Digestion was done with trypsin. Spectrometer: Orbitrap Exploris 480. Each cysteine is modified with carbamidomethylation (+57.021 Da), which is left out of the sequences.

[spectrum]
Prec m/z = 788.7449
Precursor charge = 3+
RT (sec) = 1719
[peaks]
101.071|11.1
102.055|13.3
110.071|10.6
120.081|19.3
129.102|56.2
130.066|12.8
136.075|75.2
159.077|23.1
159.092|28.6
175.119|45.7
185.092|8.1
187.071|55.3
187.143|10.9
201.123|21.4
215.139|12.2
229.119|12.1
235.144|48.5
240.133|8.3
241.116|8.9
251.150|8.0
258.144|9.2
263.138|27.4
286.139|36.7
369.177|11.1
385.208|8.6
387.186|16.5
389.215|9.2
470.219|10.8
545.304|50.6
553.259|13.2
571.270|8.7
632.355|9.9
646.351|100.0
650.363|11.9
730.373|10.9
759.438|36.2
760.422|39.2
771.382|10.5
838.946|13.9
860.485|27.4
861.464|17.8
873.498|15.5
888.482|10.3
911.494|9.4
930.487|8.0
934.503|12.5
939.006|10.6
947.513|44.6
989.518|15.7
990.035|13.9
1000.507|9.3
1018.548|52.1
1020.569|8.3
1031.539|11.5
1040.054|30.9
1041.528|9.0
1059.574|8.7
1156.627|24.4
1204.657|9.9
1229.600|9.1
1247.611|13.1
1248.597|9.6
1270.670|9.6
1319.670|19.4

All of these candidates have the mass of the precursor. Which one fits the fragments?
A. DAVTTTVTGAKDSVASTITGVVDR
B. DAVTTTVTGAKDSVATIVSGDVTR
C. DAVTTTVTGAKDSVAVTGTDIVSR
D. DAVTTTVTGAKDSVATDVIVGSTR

A

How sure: confident
Ion assignments:
- 646.351: y6
- 187.071: b2
- 1018.548: y10
- 545.304: y5
- 175.119: y1
- 947.513: y9
- 286.139: b3
- 759.438: y7
- 1040.054: y21^2+
- 860.485: y8
- 159.077: a2
- 201.123: internal-VT
- 1319.670: y13
- 387.186: b4
- 989.518: y20^2+
- 838.946: y17^2+
- 1247.611: b13
- 215.139: internal-TI
- 1031.539: y21-17^2+
- 369.177: b4-18
- 187.143: internal-TI-28
- 470.219: b5-18
- 939.006: y19^2+
- 771.382: b8-18
- 888.482: y18^2+
- 1204.657: y12
- 389.215: y3
- 258.144: a3
- 1229.600: b13-18
- 571.270: b6-18
- 930.487: y9-17